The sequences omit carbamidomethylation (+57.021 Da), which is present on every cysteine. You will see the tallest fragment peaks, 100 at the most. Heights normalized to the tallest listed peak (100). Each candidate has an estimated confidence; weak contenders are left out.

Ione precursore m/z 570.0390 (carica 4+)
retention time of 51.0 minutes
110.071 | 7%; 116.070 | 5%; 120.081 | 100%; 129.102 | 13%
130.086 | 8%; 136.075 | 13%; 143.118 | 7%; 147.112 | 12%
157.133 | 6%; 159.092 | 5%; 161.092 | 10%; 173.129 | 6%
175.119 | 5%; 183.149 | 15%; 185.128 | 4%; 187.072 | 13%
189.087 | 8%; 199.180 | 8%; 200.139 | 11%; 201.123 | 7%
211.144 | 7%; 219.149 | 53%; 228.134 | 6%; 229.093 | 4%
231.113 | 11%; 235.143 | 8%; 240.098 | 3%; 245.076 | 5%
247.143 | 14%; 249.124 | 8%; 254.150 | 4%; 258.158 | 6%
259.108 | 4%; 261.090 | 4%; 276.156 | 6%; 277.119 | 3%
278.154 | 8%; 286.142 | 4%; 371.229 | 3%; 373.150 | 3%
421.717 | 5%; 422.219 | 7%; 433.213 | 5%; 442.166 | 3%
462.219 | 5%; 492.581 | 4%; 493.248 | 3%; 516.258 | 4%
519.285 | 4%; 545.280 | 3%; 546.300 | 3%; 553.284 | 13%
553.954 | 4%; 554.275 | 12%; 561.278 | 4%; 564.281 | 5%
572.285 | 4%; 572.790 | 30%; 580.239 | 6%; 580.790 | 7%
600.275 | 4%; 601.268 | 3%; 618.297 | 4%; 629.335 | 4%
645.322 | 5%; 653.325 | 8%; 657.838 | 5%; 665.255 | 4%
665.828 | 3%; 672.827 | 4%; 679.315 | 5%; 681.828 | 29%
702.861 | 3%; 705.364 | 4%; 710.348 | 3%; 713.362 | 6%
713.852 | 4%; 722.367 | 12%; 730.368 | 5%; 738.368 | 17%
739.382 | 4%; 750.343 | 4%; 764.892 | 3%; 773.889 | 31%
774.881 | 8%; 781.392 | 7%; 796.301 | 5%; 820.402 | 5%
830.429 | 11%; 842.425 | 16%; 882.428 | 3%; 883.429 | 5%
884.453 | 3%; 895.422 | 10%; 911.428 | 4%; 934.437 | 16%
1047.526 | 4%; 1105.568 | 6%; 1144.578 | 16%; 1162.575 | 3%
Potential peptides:
* EFNNLLALGTDRKLDDGEEK	0.99
Modifications: none; Chemical formula: C97H157N27O36; Theoretical neutral mass: 2276.1285 Da; Mass error: -0.7 ppm; Matched intensity: 37%; Backbone bonds with an ion: 10 of 19; Protein: Liprin-alpha 4 (Ppfia4, B8QI36); Organism: Mus musculus; Measured neutral mass: 2276.127 Da; Order taken from the database: E1-F2, N3-L5, T10-D11, R12-D16, G17-E18
Fragment annotation: F immonium (120.08) | y1-H2O (129.10) | y1-NH3 (130.09) | y1 (147.11) | a2 (249.12) | b2-H2O (259.11) | y2 (276.16) | b2 (277.12) | b3-H2O (373.15) | y4 (462.22) | y13 3+ (492.58) | y14 3+ (516.26) | y9 2+ (545.28) | y15 3+ (553.95) | b5-H2O (600.28) | b5-NH3 (601.27) | b5 (618.30) | y11 2+ (653.33) | y12-H2O 2+ (672.83) | y12 2+ (681.83) | b6-H2O (713.36) | y13 2+ (738.37) | y14-H2O 2+ (764.89) | y14 2+ (773.89) | y15 2+ (830.43) | b15-NH3 2+ (842.43)

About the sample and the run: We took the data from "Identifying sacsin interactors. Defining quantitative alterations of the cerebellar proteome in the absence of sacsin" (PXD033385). Species in the dataset: Homo sapiens and Mus musculus. Experimental condition: strain: C57BL/6; material: cerebellum; genotype: Sacs knockout; extract: whole tissue lysate (8 M urea); method: Orbitrap Exploris 480. Proteolysis was carried out with trypsin. Acquired with HCD fragmentation.